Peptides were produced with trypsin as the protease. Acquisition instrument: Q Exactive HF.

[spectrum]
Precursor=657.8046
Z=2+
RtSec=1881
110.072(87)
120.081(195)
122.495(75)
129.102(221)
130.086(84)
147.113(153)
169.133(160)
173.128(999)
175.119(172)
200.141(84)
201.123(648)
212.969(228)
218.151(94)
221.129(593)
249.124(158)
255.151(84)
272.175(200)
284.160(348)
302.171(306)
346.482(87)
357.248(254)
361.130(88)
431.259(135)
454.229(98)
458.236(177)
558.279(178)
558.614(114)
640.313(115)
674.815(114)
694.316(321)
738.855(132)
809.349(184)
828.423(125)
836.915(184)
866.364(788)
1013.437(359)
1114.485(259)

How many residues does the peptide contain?
Residues: 12.

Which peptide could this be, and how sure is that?
SLTFGDSSC[+71.0371]QAK - almost certain, 99%

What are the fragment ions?
immonium F 120.08; y1-H2O 129.10; y1-NH3 130.09; y1 147.11; a2 173.13; y2-H2O 200.14; b2 201.12; y2 218.15; int. TF-CO 221.13; int. TF 249.12; b3-H2O 284.16; b3 302.17; y6 694.32; y7 809.35; y8 866.36; y9 1013.44; y10 1114.49

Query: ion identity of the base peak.
At m/z 173.128 the ion is a2, which denotes the first 2 residues (SL), charge 1+, minus CO.

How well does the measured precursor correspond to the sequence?
Calculated m/z: 657.8034; error: +1.9 ppm.